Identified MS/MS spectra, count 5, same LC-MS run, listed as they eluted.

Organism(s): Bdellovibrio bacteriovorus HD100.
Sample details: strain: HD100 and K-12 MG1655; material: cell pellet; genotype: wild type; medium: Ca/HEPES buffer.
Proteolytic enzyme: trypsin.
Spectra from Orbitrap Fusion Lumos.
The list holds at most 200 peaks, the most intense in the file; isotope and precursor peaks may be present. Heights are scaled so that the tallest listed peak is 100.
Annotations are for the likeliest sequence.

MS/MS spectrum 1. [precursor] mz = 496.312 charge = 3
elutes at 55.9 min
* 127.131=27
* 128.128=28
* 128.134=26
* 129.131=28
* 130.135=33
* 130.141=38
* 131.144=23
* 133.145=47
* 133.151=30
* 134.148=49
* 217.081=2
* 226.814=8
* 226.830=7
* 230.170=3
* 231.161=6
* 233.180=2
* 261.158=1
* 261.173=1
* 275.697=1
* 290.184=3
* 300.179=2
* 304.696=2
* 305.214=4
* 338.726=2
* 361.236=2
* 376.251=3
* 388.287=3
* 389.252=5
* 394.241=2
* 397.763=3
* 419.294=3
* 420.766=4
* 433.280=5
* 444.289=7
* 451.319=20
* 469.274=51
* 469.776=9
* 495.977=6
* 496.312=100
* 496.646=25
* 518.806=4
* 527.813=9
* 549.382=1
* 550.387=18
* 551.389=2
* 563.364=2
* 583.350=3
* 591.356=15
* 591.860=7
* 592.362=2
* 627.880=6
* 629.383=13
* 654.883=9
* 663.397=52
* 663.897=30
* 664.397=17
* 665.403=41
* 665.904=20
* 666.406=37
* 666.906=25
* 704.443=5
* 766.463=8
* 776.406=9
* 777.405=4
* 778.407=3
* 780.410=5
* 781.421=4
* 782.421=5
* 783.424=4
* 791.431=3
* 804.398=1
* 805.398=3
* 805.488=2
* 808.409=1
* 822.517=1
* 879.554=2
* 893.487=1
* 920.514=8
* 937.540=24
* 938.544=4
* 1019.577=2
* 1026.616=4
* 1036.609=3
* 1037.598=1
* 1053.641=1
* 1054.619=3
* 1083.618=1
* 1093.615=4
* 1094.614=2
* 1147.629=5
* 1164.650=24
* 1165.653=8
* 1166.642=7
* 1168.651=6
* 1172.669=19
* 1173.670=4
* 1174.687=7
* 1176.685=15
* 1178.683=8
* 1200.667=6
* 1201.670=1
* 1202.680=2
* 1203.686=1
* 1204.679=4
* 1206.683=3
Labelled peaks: 451.32 y1, 550.39 y2, 275.70 y2++, 766.46 y4, 879.55 y5, 1026.62 y6, 231.16 b1++, 304.70 b2++, 361.24 b3++, 822.52 b4, 937.54 b5, 469.27 b5++, 1036.61 b6, 518.81 b6++, 591.36 b2-NH3, 704.44 b3-NH3, 805.49 b4-NH3, 920.51 b5-NH3, 1019.58 b6-NH3, 496.31 precursor+++, 217.08 int. TD, 261.16 int. FI, 305.21 intact tag, 127.13 tag reporter, 128.13 tag reporter, 128.13 tag reporter, 129.13 tag reporter, 130.14 tag reporter, 130.14 tag reporter, 131.14 tag reporter, 133.15 tag reporter, 133.15 tag reporter, 134.15 tag reporter, 469.78 b5++ isotope, 496.65 precursor+++ isotope, 551.39 y2 isotope, 592.36 b2-NH3 isotope, 938.54 b5 isotope
Assignment: (tmtpro)-RFITDVK(tmtpro)
Match confidence: 99%
Formula: C56[13C]14H117N13[15N]4O17
Cleavages seen: 6 of 6
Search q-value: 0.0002
Species: Bdellovibrio bacteriovorus
Precursor neutral mass: 1485.914 Da

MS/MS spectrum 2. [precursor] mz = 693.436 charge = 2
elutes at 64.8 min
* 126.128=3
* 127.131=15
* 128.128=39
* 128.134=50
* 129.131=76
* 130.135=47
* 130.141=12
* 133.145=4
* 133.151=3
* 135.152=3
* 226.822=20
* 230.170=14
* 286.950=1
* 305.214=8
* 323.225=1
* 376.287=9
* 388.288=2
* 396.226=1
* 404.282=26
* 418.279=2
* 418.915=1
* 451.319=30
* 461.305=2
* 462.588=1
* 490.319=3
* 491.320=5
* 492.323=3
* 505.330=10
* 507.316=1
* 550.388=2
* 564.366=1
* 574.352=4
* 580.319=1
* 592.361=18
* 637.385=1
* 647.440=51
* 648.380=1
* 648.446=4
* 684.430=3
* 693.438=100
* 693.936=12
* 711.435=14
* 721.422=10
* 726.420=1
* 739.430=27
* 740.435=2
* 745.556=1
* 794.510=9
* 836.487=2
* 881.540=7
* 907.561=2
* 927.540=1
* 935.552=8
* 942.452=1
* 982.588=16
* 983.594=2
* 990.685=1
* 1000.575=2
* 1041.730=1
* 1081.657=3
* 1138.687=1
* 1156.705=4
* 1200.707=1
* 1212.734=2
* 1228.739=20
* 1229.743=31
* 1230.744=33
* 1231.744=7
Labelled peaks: 451.32 y1, 550.39 y2, 647.44 y3, 794.51 y4, 881.54 y5, 982.59 y6, 404.28 b1, 505.33 b2, 592.36 b3, 739.43 b4, 836.49 b5, 935.55 b6, 574.35 b3-H2O, 721.42 b4-H2O, 376.29 a1, 564.37 a3, 711.44 a4, 907.56 a6, 684.43 precursor-H2O++, 693.44 precursor++, 305.21 intact tag, 126.13 tag reporter, 127.13 tag reporter, 128.13 tag reporter, 128.13 tag reporter, 129.13 tag reporter, 130.14 tag reporter, 130.14 tag reporter, 133.15 tag reporter, 133.15 tag reporter, 135.15 tag reporter, 648.45 y3 isotope, 693.94 precursor++ isotope, 740.44 b4 isotope, 983.59 y6 isotope
Assignment: (tmtpro)-VTSFPVK(tmtpro)
Match confidence: 99%
Formula: C53[13C]14H110N10[15N]4O16
Cleavages seen: 6 of 6
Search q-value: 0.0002
Species: Bdellovibrio bacteriovorus
Precursor neutral mass: 1384.857 Da

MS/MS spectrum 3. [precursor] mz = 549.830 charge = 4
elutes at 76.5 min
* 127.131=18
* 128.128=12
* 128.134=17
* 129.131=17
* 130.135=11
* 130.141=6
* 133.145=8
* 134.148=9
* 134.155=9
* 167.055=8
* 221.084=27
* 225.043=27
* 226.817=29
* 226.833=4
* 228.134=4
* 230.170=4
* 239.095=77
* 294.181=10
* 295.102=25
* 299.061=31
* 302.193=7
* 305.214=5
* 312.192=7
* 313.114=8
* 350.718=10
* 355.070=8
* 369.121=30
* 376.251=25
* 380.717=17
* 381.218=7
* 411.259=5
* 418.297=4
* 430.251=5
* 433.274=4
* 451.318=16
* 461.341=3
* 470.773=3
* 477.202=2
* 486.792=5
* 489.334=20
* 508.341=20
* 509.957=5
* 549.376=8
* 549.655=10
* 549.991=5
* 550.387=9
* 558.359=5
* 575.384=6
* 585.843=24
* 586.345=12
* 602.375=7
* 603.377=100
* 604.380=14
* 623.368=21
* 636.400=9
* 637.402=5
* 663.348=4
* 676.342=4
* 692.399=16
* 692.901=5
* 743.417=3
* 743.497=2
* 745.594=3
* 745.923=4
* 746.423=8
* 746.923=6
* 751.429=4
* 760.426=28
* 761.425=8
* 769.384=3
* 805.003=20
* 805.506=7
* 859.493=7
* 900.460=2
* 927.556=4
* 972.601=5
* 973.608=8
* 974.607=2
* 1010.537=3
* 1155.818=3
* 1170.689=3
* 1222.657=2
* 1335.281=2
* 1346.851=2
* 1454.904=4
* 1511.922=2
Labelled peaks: 451.32 y1, 508.34 y2, 623.37 y3, 760.43 y4, 380.72 y4++, 859.49 y5, 430.25 y5++, 486.79 y6++, 585.84 y8++, 692.40 y11++, 376.25 b1, 489.33 b2, 603.38 b3, 927.56 b7, 461.34 a2, 575.38 a3, 228.13 int. IN, 294.18 int. PTL-H2O, 312.19 int. PTL, 411.26 int. VPTL, 663.35 int. PTLVHD, 305.21 intact tag, 127.13 tag reporter, 128.13 tag reporter, 128.13 tag reporter, 129.13 tag reporter, 130.14 tag reporter, 130.14 tag reporter, 133.15 tag reporter, 134.15 tag reporter, 134.16 tag reporter, 381.22 y4++ isotope, 586.35 y8++ isotope, 604.38 b3 isotope, 692.90 y11++ isotope, 761.43 y4 isotope
Assignment: (tmtpro)-AINPLGGVPTLVHDGK(tmtpro)
Match confidence: 99%
Formula: C87[13C]14H168N22[15N]4O27
Cleavages seen: 12 of 15
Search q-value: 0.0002
Species: Bdellovibrio bacteriovorus
Precursor neutral mass: 2195.291 Da

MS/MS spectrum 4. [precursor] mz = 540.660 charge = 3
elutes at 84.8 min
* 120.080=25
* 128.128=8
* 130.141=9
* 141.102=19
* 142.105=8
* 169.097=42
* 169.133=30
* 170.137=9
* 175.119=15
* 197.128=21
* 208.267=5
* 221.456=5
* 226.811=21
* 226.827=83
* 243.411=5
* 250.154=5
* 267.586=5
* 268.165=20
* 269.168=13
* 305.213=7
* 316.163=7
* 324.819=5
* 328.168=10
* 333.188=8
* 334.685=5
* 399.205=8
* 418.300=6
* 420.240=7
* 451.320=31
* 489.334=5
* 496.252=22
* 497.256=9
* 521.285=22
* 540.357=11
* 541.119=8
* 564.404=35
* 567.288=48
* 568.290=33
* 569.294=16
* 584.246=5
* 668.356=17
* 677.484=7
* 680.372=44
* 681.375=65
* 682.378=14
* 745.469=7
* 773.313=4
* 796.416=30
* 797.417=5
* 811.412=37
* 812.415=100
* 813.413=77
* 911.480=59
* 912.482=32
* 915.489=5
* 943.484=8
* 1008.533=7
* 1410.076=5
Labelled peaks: 451.32 y1, 564.40 y2, 677.48 y3, 420.24 b1, 521.29 b2, 668.36 b3, 796.42 b4, 943.48 b5, 915.49 a5, 120.08 immonium F, 305.21 intact tag, 128.13 tag reporter, 130.14 tag reporter, 797.42 b4 isotope
Assignment: (tmtpro)-DTFQFILK(tmtpro)
Match confidence: 99%
Formula: C65[13C]14H124N12[15N]4O19
Cleavages seen: 7 of 7
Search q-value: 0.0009
Species: Bdellovibrio bacteriovorus
Precursor neutral mass: 1618.958 Da

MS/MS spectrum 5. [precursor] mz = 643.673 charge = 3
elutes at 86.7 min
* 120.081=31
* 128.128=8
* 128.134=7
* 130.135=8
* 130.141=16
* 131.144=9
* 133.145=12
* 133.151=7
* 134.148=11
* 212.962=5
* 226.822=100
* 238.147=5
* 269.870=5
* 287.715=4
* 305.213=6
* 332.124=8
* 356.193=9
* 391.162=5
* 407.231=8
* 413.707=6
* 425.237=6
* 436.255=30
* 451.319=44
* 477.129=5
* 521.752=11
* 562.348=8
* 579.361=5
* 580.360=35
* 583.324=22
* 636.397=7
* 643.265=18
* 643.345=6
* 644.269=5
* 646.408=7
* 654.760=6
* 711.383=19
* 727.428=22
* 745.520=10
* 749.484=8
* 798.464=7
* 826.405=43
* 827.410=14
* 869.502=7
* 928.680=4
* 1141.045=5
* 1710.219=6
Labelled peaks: 451.32 y1, 580.36 y2, 727.43 y3, 798.46 y4, 869.50 y5, 436.26 b1, 583.32 b2, 711.38 b3, 826.41 b4, 562.35 y2-H2O, 391.16 int. FQD, 120.08 immonium F, 305.21 intact tag, 128.13 tag reporter, 128.13 tag reporter, 130.14 tag reporter, 130.14 tag reporter, 131.14 tag reporter, 133.15 tag reporter, 133.15 tag reporter, 134.15 tag reporter, 827.41 b4 isotope
Assignment: (tmtpro)-MFQDFSAAFEK(tmtpro)
Match confidence: 99%
Formula: C77[13C]14H135N15[15N]4O24S
Cleavages seen: 9 of 10
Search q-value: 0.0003
Species: Bdellovibrio bacteriovorus
Precursor neutral mass: 1927.997 Da